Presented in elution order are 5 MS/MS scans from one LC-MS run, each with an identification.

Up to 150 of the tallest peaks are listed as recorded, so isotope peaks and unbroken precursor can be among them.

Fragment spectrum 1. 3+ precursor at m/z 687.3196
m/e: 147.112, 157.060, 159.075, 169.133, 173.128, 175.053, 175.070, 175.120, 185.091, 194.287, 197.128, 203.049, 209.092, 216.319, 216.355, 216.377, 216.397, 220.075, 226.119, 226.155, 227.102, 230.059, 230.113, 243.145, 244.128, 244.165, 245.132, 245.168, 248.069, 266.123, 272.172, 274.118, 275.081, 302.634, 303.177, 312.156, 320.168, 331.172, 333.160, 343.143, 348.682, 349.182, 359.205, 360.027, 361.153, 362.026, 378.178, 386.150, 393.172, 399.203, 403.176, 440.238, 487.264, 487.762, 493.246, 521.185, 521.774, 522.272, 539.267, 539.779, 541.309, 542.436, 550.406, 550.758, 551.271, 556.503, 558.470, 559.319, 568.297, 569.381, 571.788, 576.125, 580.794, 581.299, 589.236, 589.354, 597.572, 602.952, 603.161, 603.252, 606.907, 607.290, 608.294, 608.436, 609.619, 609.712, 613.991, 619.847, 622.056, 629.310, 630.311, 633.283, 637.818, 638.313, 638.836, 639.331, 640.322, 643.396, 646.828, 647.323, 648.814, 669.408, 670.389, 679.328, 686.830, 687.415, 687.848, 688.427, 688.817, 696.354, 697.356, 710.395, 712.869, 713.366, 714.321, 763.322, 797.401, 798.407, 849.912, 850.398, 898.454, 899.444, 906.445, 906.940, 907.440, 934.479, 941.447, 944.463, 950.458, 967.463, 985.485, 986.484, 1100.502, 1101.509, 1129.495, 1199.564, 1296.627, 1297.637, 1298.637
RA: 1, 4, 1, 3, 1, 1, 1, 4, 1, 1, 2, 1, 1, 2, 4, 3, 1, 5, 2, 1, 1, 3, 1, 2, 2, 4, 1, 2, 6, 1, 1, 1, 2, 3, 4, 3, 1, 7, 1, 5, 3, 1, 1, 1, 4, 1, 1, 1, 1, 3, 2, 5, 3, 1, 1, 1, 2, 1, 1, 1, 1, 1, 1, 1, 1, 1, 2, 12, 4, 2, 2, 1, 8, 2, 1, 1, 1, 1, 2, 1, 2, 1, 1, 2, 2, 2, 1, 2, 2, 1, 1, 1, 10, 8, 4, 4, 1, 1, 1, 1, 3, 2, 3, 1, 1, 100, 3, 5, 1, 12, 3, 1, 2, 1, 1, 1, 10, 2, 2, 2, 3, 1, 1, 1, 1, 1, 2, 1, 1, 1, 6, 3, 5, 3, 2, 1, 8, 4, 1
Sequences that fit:
1. C(cam)SLC(cam)NKPVDSTTGAQHQR with an M+1 precursor, 99%
Precursor neutral mass: 2058.937 Da (M+1 peak)
Order not shown by the fragments: C1-S2
Identified fragments: 175.120 y1 | 303.177 y2 | 440.238 y3 | 568.297 y4 | 320.168 y5^2 | 696.354 y6 | 348.682 y6^2 | 797.401 y7 | 399.203 y7^2 | 898.454 y8 | 985.485 y9 | 493.246 y9^2 | 1100.502 y10 | 550.758 y10^2 | 1199.564 y11 | 1296.627 y12 | 648.814 y12^2 | 712.869 y13^2 | 849.912 y15^2 | 906.445 y16^2 | 248.069 b2 | 361.153 b3 | 521.185 b4 | 763.322 b6 | 551.271 y4-NH3 | 679.328 y6-NH3 | 967.463 y9-H2O | 230.059 b2-H2O | 343.143 b3-H2O | 941.447 b8-H2O | 220.075 a2 | 333.160 a3 | 159.075 internal TG | 169.133 internal PV-CO | 197.128 internal PV | 226.155 internal KP | 230.113 internal TGA | 243.145 internal NK | 266.123 internal QH | 275.081 internal C(cam)N | 312.156 internal PVD | 403.176 internal C(cam)NK | 349.182 y6^2 13C | 697.356 y6 13C | 713.366 y13^2 13C | 798.407 y7 13C | 906.940 y16^2 13C | 907.440 y16^2 13C2 | 986.484 y9 13C | 1101.509 y10 13C | 1297.637 y12 13C | 1298.637 y12 13C2

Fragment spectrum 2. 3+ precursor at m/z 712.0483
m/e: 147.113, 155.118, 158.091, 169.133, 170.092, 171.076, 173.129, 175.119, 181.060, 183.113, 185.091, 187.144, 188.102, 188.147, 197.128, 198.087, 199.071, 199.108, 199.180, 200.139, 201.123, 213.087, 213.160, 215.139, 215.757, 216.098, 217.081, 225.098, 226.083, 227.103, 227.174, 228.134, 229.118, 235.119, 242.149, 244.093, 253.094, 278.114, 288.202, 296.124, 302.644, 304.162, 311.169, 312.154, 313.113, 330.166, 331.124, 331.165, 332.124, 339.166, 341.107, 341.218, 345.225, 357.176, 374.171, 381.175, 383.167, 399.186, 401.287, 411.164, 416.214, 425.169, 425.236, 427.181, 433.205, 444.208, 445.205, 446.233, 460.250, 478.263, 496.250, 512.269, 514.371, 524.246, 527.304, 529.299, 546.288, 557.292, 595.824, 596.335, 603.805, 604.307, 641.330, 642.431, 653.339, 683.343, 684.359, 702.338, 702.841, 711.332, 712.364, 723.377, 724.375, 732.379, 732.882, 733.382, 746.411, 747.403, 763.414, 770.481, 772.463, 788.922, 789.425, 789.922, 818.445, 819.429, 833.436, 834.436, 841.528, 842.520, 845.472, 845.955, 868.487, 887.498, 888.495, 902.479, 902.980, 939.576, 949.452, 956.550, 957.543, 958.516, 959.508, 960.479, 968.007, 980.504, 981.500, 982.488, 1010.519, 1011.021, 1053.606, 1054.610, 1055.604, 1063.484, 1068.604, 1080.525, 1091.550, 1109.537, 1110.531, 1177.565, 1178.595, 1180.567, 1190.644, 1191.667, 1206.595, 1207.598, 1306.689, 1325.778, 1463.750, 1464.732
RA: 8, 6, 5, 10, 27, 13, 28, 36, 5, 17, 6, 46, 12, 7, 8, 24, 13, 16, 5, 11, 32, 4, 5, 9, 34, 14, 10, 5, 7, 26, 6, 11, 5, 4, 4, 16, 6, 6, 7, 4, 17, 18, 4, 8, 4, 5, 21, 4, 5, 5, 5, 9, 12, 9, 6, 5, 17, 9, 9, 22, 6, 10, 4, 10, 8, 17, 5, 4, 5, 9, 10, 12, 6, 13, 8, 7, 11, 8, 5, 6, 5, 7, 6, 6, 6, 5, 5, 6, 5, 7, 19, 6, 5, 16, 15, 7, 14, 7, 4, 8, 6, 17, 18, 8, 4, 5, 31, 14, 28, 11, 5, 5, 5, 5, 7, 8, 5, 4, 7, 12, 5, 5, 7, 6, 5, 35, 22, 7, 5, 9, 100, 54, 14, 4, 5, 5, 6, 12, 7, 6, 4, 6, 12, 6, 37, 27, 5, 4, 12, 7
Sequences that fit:
1. LSENLIGTDHPDAQQIIIR with an M+1 precursor, 99%
Precursor neutral mass: 2133.123 Da (M+1 peak)
Order not shown by the fragments: G7-T8
Identified fragments: 175.119 y1 | 288.202 y2 | 401.287 y3 | 514.371 y4 | 642.431 y5 | 770.481 y6 | 841.528 y7 | 956.550 y8 | 1053.606 y9 | 527.304 y9^2 | 1190.644 y10 | 595.824 y10^2 | 653.339 y11^2 | 1463.750 y13 | 732.379 y13^2 | 788.922 y14^2 | 845.472 y15^2 | 902.479 y16^2 | 1010.519 y18^2 | 201.123 b2 | 330.166 b3 | 444.208 b4 | 557.292 b5 | 1080.525 b10 | 1177.565 b11 | 158.091 y1-NH3 | 723.377 y13-H2O^2 | 183.113 b2-H2O | 312.154 b3-H2O | 427.181 b4-NH3 | 1063.484 b10-NH3 | 173.129 a2 | 416.214 a4 | 529.299 a5 | 313.113 internal SEN-H2O | 331.124 internal SEN | 339.166 internal ENL-H2O | 341.218 internal NLI | 357.176 internal ENL | 411.164 internal GTDH | 332.124 internal SEN 13C | 732.882 y13^2 13C | 733.382 y13^2 13C2 | 789.425 y14^2 13C | 789.922 y14^2 13C2 | 902.980 y16^2 13C | 1011.021 y18^2 13C | 1054.610 y9 13C | 1055.604 y9 13C2

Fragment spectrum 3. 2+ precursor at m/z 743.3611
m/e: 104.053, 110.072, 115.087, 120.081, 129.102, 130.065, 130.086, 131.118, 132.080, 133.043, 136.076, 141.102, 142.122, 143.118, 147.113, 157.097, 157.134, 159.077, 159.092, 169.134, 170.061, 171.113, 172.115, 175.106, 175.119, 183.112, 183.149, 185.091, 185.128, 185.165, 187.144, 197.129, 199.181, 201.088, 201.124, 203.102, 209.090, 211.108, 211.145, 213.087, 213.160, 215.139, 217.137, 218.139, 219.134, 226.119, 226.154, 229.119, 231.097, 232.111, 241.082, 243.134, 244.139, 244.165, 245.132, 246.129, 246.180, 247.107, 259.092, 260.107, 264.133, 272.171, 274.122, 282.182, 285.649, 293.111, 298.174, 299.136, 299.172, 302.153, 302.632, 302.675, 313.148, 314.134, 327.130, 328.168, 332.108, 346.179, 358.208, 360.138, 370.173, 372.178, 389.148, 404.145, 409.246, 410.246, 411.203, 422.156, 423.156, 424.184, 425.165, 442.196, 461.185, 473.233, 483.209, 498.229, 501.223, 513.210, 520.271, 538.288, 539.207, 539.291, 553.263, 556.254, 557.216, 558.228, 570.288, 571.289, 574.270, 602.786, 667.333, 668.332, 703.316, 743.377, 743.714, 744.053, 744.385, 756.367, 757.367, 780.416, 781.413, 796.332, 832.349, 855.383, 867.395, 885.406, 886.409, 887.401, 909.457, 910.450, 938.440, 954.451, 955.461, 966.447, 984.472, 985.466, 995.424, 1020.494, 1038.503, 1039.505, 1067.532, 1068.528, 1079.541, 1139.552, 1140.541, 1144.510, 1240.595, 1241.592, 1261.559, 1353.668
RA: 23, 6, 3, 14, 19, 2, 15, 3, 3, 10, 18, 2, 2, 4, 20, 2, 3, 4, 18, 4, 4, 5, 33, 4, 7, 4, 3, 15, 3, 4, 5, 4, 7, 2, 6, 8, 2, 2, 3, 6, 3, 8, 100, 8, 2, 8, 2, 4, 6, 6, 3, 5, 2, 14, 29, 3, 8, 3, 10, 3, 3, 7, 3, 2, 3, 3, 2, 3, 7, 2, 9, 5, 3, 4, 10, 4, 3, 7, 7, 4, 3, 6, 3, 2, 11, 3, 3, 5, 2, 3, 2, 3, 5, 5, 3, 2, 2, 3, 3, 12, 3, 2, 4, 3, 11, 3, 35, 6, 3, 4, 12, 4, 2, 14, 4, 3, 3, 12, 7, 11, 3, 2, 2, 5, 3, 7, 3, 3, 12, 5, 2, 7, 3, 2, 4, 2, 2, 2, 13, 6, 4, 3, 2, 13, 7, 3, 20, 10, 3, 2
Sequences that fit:
1. MLTTEEIEEYVK with an M+1 precursor, 99%
Precursor neutral mass: 1484.708 Da (M+1 peak)
Order not shown by the fragments: none
Identified fragments: 147.113 y1 | 246.180 y2 | 409.246 y3 | 538.288 y4 | 667.333 y5 | 780.416 y6 | 909.457 y7 | 1038.503 y8 | 1139.552 y9 | 1240.595 y10 | 1353.668 y11 | 245.132 b2 | 346.179 b3 | 129.102 y1-H2O | 130.086 y1-NH3 | 520.271 y4-H2O | 1020.494 y8-H2O | 328.168 b3-H2O | 217.137 a2 | 185.091 internal TT-H2O | 187.144 internal LT-CO | 197.129 internal LT-H2O | 203.102 internal TT | 213.087 internal TE-H2O | 215.139 internal LT | 231.097 internal TE | 241.082 internal EE-H2O | 243.134 internal EI | 259.092 internal EE | 293.111 internal EY | 360.138 internal TEE | 372.178 internal EEI | 404.145 internal EEY-H2O | 422.156 internal EEY | 501.223 internal EEIE | 104.053 immonium M | 136.076 immonium Y | 218.139 a2 13C | 410.246 y3 13C | 423.156 internal EEY 13C | 539.291 y4 13C | 668.332 y5 13C | 781.413 y6 13C | 1039.505 y8 13C | 1241.592 y10 13C

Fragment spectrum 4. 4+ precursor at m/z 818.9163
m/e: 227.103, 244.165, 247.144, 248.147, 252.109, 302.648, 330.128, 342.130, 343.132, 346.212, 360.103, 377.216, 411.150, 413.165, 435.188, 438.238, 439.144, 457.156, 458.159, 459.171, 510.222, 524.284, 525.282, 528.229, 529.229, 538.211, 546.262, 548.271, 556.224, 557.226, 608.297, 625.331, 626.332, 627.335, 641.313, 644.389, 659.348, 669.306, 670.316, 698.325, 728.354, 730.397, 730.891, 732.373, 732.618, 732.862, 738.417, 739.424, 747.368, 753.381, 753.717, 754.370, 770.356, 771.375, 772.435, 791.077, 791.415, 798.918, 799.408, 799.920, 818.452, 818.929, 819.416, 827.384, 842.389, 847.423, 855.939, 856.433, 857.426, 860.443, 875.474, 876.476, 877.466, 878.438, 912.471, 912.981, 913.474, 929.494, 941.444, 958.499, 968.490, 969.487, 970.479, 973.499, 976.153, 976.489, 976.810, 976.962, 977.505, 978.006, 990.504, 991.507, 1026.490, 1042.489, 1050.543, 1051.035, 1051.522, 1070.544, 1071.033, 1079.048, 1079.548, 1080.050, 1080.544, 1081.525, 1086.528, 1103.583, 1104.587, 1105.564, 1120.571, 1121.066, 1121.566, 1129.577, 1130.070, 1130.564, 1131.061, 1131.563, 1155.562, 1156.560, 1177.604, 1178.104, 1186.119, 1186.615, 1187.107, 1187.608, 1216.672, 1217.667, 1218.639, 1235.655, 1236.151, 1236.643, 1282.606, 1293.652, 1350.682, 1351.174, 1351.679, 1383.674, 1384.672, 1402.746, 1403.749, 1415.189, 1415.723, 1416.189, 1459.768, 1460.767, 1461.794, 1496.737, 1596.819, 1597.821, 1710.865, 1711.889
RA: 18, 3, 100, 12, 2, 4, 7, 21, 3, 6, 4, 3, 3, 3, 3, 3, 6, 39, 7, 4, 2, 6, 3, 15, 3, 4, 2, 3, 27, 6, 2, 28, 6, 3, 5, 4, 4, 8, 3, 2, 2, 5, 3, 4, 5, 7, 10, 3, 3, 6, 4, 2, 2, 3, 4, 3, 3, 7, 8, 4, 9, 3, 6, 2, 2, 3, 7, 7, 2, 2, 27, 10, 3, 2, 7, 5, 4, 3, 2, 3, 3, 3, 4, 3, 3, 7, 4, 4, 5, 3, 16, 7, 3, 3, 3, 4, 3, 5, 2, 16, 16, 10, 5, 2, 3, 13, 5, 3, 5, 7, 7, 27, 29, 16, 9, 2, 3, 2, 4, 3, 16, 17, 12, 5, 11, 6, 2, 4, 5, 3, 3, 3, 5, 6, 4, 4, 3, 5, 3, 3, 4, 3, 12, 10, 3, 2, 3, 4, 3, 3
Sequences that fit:
1. VFVPEDDVITGFEINHGWLIDHITFTTR with an M+1 precursor, 99%
Precursor neutral mass: 3271.636 Da (M+1 peak)
Order not shown by the fragments: V1-F2, F12-E13, T26-R28
Identified fragments: 377.216 y3 | 524.284 y4 | 625.331 y5 | 738.417 y6 | 875.474 y7 | 438.238 y7^2 | 990.504 y8 | 1103.583 y9 | 1216.672 y10 | 1402.746 y11 | 1459.768 y12 | 730.397 y12^2 | 1596.819 y13 | 798.918 y13^2 | 1710.865 y14 | 855.939 y14^2 | 912.471 y15^2 | 1050.543 y17^2 | 1079.048 y18^2 | 1129.577 y19^2 | 753.381 y19^3 | 1186.119 y20^2 | 791.077 y20^3 | 1235.655 y21^2 | 1350.682 y23^2 | 1415.189 y24^2 | 976.153 y25^3 | 247.144 b2 | 346.212 b3 | 608.297 y5-NH3 | 847.423 y14-NH3^2 | 968.490 y16-NH3^2 | 1070.544 y18-NH3^2 | 1120.571 y19-H2O^2 | 1177.604 y20-NH3^2 | 227.103 internal PE | 252.109 internal NH | 330.128 internal DDV | 342.130 internal PED | 360.103 internal EDD | 435.188 internal TGFE | 457.156 internal PEDD | 459.171 internal EDDV | 556.224 internal PEDDV | 669.306 internal PEDDVI | 248.147 b2 13C | 343.132 internal PED 13C | 458.159 internal PEDD 13C | 557.226 internal PEDDV 13C | 626.332 y5 13C | 627.335 y5 13C2 | 739.424 y6 13C | 753.717 y19^3 13C | 791.415 y20^3 13C | 856.433 y14^2 13C | 876.476 y7 13C | 912.981 y15^2 13C | 976.489 y25^3 13C | 991.507 y8 13C | 1079.548 y18^2 13C | 1080.050 y18^2 13C2 | 1080.544 y18^2 13C3 | 1104.587 y9 13C | 1121.066 y19-H2O^2 13C | 1121.566 y19-H2O^2 13C2 | 1130.070 y19^2 13C | 1130.564 y19^2 13C2 | 1131.061 y19^2 13C3 | 1178.104 y20-NH3^2 13C | 1186.615 y20^2 13C | 1187.107 y20^2 13C2 | 1187.608 y20^2 13C3 | 1217.667 y10 13C | 1236.151 y21^2 13C | 1236.643 y21^2 13C2 | 1351.174 y23^2 13C | 1351.679 y23^2 13C2 | 1403.749 y11 13C | 1460.767 y12 13C | 1597.821 y13 13C

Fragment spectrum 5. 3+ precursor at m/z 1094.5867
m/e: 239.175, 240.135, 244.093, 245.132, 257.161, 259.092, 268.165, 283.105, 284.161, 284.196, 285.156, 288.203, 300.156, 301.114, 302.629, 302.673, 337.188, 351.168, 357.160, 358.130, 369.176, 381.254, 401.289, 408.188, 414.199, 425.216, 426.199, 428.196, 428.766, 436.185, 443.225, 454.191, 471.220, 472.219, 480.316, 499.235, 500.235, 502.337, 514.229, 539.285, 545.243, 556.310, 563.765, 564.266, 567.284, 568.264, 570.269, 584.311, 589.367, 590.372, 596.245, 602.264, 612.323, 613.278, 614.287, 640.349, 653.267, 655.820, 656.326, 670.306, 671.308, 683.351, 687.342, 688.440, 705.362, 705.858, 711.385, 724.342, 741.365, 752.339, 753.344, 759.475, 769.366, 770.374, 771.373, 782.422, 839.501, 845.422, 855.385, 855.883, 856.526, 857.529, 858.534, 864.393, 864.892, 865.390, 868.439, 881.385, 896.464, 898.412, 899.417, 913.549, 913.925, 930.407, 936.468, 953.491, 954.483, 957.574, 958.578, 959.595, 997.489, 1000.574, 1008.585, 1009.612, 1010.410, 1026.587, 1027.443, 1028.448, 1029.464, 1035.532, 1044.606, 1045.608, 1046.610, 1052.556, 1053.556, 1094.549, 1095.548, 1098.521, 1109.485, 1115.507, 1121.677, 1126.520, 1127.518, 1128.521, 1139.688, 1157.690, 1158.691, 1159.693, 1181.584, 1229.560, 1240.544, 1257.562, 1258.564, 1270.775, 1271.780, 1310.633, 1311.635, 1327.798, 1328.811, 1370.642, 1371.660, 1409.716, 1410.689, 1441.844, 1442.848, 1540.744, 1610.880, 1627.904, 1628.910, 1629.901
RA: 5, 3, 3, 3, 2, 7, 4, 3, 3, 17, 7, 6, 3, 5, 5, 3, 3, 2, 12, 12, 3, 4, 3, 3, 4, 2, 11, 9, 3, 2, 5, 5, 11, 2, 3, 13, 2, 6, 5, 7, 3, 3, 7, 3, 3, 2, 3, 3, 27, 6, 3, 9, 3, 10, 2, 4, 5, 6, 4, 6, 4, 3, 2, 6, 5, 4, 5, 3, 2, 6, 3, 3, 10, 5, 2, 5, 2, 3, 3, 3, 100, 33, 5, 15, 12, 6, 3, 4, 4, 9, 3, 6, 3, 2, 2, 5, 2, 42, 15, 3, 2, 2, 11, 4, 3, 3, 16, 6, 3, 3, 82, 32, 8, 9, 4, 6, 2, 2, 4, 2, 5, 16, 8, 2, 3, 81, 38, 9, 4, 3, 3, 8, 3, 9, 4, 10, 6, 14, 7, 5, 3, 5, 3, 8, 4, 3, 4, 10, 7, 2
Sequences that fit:
1. AIVPVC(cam)AANGVEEVMIGENGILSTPAVSTIIR with an M+1 precursor, 99%
Precursor neutral mass: 3280.738 Da (M+1 peak)
Order not shown by the fragments: A1-V3, G17-E18, I31-R32
Identified fragments: 288.203 y2 | 401.289 y3 | 502.337 y4 | 589.367 y5 | 688.440 y6 | 759.475 y7 | 856.526 y8 | 428.766 y8^2 | 957.574 y9 | 1044.606 y10 | 1157.690 y11 | 1270.775 y12 | 1327.798 y13 | 1441.844 y14 | 1627.904 y16 | 284.196 b3 | 381.254 b4 | 480.316 b5 | 640.349 b6 | 711.385 b7 | 782.422 b8 | 896.464 b9 | 953.491 b10 | 1052.556 b11 | 1181.584 b12 | 1310.633 b13 | 1409.716 b14 | 1540.744 b15 | 839.501 y8-NH3 | 1026.587 y10-H2O | 1139.688 y11-H2O | 1610.880 y16-NH3 | 936.468 b10-NH3 | 1035.532 b11-NH3 | 244.093 internal EN | 245.132 internal MI | 259.092 internal EE | 268.165 internal PAV | 283.105 internal GEN-H2O | 285.156 internal NGI | 300.156 internal IGE | 301.114 internal GEN | 357.160 internal PVC(cam) | 414.199 internal IGEN | 428.196 internal PVC(cam)A | 499.235 internal PVC(cam)AA | 613.278 internal PVC(cam)AAN | 500.235 internal PVC(cam)AA 13C | 590.372 y5 13C | 614.287 internal PVC(cam)AAN 13C | 857.529 y8 13C | 858.534 y8 13C2 | 958.578 y9 13C | 1045.608 y10 13C | 1046.610 y10 13C2 | 1053.556 b11 13C | 1158.691 y11 13C | 1159.693 y11 13C2 | 1271.780 y12 13C | 1311.635 b13 13C | 1328.811 y13 13C | 1442.848 y14 13C | 1628.910 y16 13C | 1629.901 y16 13C2

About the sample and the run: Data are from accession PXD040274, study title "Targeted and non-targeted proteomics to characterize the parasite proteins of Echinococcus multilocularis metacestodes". The biological material was derived from Echinococcus multilocularis. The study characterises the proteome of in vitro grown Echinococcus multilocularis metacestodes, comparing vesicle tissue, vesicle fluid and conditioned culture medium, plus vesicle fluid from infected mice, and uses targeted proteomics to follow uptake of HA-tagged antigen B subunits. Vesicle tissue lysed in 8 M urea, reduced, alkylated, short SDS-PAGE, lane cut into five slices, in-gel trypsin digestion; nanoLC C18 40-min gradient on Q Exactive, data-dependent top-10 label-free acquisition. Experimental condition: material: metacestode vesicle tissue; method: nanoLC C18, Q Exactive, data-dependent label-free. Protein cleavage by trypsin. The experiment used HCD for fragmentation.